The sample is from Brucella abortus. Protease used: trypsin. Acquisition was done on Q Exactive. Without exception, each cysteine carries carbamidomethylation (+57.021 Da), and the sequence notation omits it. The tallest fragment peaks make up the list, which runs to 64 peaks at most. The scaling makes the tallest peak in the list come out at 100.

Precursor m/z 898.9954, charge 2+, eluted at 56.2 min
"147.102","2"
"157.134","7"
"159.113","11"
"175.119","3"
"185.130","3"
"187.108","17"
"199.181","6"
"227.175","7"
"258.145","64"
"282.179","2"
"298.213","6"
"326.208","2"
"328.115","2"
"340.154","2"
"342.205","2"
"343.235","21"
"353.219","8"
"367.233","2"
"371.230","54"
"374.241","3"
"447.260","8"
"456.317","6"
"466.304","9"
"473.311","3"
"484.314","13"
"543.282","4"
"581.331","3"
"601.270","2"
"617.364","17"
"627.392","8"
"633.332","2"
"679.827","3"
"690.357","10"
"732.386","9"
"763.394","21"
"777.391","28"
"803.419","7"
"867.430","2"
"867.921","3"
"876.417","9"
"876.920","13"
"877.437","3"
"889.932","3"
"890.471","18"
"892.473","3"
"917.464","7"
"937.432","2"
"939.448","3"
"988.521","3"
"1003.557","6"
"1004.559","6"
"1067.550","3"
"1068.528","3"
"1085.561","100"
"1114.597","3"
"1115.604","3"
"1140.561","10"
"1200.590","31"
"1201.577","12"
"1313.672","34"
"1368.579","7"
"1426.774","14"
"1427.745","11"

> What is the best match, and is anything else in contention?
SVAIILDPANADGSVGAVK (almost certain)

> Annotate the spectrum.
internal AI-CO 157.13, a2 159.11, internal AI 185.13, b2 187.11, internal II-CO 199.18, internal II 227.18, b3 258.15, internal AII 298.21, internal ILD 342.21, a4 343.24, b4-H2O 353.22, b4 371.23, y4 374.24, a5 456.32, b5-H2O 466.30, y5 473.31, b5 484.31, y12(2+) 543.28, y7 617.36, y8 732.39, y10 917.46, y12-H2O 1067.55, y12-NH3 1068.53, y12 1085.56, y13 1200.59, y14 1313.67

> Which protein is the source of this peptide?
RbsB-2, ribose ABC transporter, periplasmic D-ribose-binding protein (rbsB-2, Q578Y0), residues 83 to 101.

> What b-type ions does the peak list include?
b2, b3, b4 and b5.

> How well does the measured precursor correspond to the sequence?
Against the calculated m/z of 898.9913, the error is +4.6 ppm.